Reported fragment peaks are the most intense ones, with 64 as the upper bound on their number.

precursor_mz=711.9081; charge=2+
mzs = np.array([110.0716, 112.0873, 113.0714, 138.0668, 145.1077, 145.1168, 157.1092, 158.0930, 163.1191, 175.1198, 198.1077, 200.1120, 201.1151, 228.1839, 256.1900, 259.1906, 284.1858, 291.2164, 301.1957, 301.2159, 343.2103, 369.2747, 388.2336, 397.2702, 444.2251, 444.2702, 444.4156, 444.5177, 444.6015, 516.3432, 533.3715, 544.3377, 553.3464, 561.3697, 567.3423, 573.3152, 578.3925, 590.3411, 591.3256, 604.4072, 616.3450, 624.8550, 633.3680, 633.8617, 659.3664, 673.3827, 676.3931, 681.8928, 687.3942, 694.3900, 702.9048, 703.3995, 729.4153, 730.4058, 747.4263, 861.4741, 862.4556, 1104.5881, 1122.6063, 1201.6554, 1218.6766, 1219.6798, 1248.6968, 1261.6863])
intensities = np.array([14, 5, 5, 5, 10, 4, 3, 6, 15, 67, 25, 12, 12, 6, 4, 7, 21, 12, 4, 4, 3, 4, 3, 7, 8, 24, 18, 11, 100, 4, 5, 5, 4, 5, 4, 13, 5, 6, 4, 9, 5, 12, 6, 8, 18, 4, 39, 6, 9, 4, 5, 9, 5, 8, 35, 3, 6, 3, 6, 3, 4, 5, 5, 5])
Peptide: (+144.10)-RLFDANK(+144.10)DR
Estimated confidence: 99%
Alternatives: nothing close
Modified residues: an iTRAQ 4-plex tag on the N-terminus and an iTRAQ 4-plex tag on K7; Monoisotopic mass: 1421.7983 Da; Mass error: +2.4 ppm; Cleavages seen: 7 of 8; Source protein: Glucose-6-phosphate isomerase (GPI, P06744); Location: 28-36; Residues the ladder does not order: L2-F3
Ion assignments: 112.0873 = immonium R-NH3, 157.1092 = y1-H2O, 158.0930 = y1-NH3, 175.1198 = y1, 301.2159 = b1, 397.2702 = b2-NH3, 533.3715 = a3, 544.3377 = b3-NH3, 561.3697 = b3, 567.3423 = b7 2+, 573.3152 = DANK(+144.10) internal, 616.3450 = b8-NH3 2+, 624.8550 = b8 2+, 659.3664 = b4-NH3, 676.3931 = b4, 702.9048 = parent-H2O 2+, 703.3995 = parent-NH3 2+, 729.4153 = b5-H2O, 730.4058 = b5-NH3, 747.4263 = b5, 861.4741 = b6, 862.4556 = y6, 1104.5881 = y8-H2O, 1122.6063 = y8, 1248.6968 = b8

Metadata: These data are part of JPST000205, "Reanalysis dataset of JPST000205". Taxon: Homo sapiens. Quantitative proteomics comparing a metastatic clone of the colorectal cancer cell line HCT116 with its non-metastatic parent clone. Samples were iTRAQ 4-plex labelled (metastatic: 116/117. Sample conditions: strain: HCT116; material: cells; health: colorectal cancer; itraq mix: metastatic clone (116, 117) vs non-metastatic parent clone (114, 115). The proteins underwent trypsin digestion. Tandem mass spectra were obtained on LTQ Orbitrap Velos.